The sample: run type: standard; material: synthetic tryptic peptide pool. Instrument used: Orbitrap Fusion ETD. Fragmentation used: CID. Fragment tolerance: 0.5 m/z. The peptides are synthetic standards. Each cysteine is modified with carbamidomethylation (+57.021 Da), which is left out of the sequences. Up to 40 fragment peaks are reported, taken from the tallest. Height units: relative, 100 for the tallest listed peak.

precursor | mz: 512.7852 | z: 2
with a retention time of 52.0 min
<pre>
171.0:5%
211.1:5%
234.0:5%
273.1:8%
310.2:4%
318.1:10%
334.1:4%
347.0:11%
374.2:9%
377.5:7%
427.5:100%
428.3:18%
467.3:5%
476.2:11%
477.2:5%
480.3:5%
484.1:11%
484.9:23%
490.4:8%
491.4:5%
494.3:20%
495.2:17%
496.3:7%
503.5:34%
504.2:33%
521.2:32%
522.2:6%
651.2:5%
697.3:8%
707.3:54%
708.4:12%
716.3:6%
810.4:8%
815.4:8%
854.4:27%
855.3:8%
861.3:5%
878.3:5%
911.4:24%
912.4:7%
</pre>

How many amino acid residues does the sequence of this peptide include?
The peptide is 8 residues long.

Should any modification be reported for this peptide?
No modifications to list.

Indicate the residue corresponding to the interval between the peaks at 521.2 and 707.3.
The gap comes to 186.1. The residue that fits is tryptophan (W), residue mass 186.1.

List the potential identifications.
GIFWFNIK, near certain, 99%

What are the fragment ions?
b2 (171.0), b3 (318.1), y3 (374.2), y6^2+ (427.5), a4 (476.2), y7^2+ (484.1), precursor-18^2+ (503.5), y4 (521.2), y4 13C (522.2), b5 (651.2), y5 (707.3), y5 13C (708.4), y6 (854.4), y6 13C (855.3), b7-17 (861.3), b7 (878.3)

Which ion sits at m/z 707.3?
At m/z 707.3 the ion is y5, which denotes the last 5 residues (WFNIK), charge 1+.